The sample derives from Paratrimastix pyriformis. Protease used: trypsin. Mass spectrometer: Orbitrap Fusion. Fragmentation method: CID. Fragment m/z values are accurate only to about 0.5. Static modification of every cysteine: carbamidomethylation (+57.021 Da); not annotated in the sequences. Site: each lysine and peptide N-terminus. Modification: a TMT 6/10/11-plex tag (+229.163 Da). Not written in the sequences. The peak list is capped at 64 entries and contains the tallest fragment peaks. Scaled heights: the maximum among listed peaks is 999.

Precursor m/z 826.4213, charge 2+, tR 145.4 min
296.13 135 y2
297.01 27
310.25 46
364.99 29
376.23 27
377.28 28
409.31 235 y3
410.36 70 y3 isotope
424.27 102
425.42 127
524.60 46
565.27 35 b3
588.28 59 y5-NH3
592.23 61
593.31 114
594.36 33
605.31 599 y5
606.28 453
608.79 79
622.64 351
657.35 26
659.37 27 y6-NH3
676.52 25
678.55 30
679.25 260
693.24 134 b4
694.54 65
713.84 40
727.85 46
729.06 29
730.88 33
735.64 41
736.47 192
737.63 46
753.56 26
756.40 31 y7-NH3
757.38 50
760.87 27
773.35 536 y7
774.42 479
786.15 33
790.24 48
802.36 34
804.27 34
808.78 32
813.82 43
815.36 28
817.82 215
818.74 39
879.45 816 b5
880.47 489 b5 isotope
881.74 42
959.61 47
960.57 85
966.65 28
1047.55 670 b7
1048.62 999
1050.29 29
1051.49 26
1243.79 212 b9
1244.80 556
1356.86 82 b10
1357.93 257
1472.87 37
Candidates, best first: {"YGDQWPAPVLNY": "99%"}
Modifications: only the fixed ones; Molecular formula: C76[13C]4H111N16[15N]O21; Calculated mass: 1650.8245 Da; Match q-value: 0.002; Protein match: Phospholipase B-like (PAPYR_2975, A0ABQ8UNI6); Location: 107-118; Species: Paratrimastix pyriformis; Order not shown by the fragments: Y1-D3, P6-A7, P8-V9, N11-Y12